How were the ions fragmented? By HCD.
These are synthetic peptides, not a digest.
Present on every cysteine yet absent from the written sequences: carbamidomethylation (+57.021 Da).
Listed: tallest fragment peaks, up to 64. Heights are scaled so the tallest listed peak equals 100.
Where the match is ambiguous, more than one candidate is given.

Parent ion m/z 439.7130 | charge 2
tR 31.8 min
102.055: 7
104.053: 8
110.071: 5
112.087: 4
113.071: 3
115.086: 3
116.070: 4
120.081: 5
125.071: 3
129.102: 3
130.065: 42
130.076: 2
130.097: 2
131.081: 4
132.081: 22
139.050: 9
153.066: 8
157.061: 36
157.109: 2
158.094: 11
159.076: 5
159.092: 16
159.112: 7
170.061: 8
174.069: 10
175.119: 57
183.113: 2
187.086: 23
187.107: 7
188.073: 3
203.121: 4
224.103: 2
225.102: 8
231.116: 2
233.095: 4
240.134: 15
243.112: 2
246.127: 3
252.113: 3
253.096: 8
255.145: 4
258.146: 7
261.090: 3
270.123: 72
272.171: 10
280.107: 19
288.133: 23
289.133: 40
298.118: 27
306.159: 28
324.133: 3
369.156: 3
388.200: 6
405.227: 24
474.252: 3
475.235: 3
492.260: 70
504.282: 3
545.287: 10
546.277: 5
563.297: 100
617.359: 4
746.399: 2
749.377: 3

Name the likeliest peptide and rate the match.
EWASVMR
Posterior probability: 0.99

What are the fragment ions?
102.055: a1 | 104.053: imm. M | 112.087: imm. R-NH3 | 131.081: int(AS-CO) | 157.109: y1-H2O | 158.094: y1-NH3 | 159.076: int(AS) | 159.092: imm. W | 159.112: int(SV-CO) | 175.119: y1 | 187.107: int(SV) | 203.121: int(VM-CO) | 231.116: int(VM) | 240.134: int(ASV-H2O) | 258.146: int(ASV) | 288.133: a2 | 289.133: y2-NH3 | 298.118: b2-H2O | 306.159: y2 | 369.156: b3-H2O | 388.200: y3-NH3 | 405.227: y3 | 474.252: y4-H2O | 475.235: y4-NH3 | 492.260: y4 | 545.287: y5-H2O | 563.297: y5 | 749.377: y6

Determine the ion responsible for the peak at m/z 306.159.
mz=306.159; ion=y2; description=the last 2 residues (MR), charge 1+

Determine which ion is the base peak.
m/z 563.297 is identified as y5, representing the last 5 residues (ASVMR), charge 1+.

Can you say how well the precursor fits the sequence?
A theoretical m/z of 439.7131 puts the error at -0.2 ppm.